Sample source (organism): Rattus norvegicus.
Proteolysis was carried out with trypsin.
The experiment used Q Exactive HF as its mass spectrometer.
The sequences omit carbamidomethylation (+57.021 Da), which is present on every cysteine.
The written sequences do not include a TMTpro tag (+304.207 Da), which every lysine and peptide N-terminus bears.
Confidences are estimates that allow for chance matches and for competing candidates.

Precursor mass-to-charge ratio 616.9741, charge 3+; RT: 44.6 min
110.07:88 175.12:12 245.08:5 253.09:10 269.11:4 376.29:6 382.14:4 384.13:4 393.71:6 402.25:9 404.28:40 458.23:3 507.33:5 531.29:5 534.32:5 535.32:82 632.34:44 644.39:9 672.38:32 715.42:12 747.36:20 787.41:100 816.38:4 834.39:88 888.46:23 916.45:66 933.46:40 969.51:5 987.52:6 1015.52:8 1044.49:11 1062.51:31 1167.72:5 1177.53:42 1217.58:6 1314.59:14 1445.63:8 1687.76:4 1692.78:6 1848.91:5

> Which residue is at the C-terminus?
Arginine, symbol R.

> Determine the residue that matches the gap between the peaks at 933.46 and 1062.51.
The interval measures 129.05 and matches glutamate (E), residue mass 129.04.

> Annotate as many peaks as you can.
175.12: y1
402.25: y3
531.29: y4
632.34: y5
747.36: y6
834.39: y7
933.46: y8
1062.51: y9
1177.53: y10
1314.59: y11
1445.63: y12
404.28: b1
535.32: b2
672.38: b3
787.41: b4
916.45: b5
1015.52: b6
1217.58: b8
816.38: y7-H2O
458.23: y8-H2O²⁺
1044.49: y9-H2O
376.29: a1
507.33: a2
644.39: a3
888.46: a5
987.52: a6
1848.91: p
245.08: int(DE)
253.09: int(HD)
269.11: int(MH)
382.14: int(HDE)
384.13: int(MHD)
110.07: imm(H)

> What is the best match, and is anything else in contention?
* VMHDEVSDTENIR	0.99

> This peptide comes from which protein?
Ras-specific guanine nucleotide-releasing factor 2 (Rasgrf2, Q99JE4), residues 425 to 437; number of other genes with the same peptide: 1.

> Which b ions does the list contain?
b1, b2, b3, b4, b5, b6 and b8.